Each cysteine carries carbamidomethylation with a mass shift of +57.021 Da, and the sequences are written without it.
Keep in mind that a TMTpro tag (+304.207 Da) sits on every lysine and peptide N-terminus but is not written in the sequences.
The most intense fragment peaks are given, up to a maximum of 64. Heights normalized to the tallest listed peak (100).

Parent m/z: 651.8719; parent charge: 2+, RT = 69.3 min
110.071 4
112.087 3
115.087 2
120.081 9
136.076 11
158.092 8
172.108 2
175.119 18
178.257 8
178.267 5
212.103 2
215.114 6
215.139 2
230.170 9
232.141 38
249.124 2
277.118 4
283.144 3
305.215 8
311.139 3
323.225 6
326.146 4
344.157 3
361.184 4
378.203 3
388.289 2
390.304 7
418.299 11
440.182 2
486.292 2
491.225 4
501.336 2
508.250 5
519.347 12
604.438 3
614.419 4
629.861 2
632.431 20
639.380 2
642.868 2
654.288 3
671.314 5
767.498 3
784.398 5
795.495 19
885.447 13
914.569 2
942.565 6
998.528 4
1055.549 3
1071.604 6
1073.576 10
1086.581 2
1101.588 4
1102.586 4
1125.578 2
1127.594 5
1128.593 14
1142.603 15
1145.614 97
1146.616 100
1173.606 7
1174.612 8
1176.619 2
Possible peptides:
1) LTLYFEGR: 0.99
Molecular formula: C55[13C]7H96N12[15N]2O16
Calculated monoisotopic mass: 1301.7304 Da
Precursor error: -0.9 ppm
From protein: Protein-glutamine gamma-glutamyltransferase 2 (Tgm2, P21981)
Fragment annotation: 112.087 is imm. R-NH3, 120.081 is imm. F, 136.076 is imm. Y, 158.092 is y1-NH3, 175.119 is y1, 215.114 is y2-NH3, 232.141 is y2, 305.215 is whole tag, 344.157 is y3-NH3, 361.184 is y3, 378.203 is int. TLY, 390.304 is a1, 418.299 is b1, 440.182 is int. YFE, 491.225 is y4-NH3, 501.336 is b2-H2O, 508.250 is y4, 519.347 is b2, 604.438 is a3, 614.419 is b3-H2O, 632.431 is b3, 642.868 is p-H2O 2+, 654.288 is y5-NH3, 671.314 is y5, 767.498 is a4, 784.398 is y6, 795.495 is b4, 885.447 is y7, 914.569 is a5, 942.565 is b5, 1071.604 is b6

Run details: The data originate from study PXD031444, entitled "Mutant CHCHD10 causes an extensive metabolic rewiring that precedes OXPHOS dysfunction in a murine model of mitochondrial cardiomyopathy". Source organism: Mus musculus. Sample details: material: heart. The sample was digested using trypsin. Which instrument and fragmentation? Orbitrap Fusion Lumos and HCD.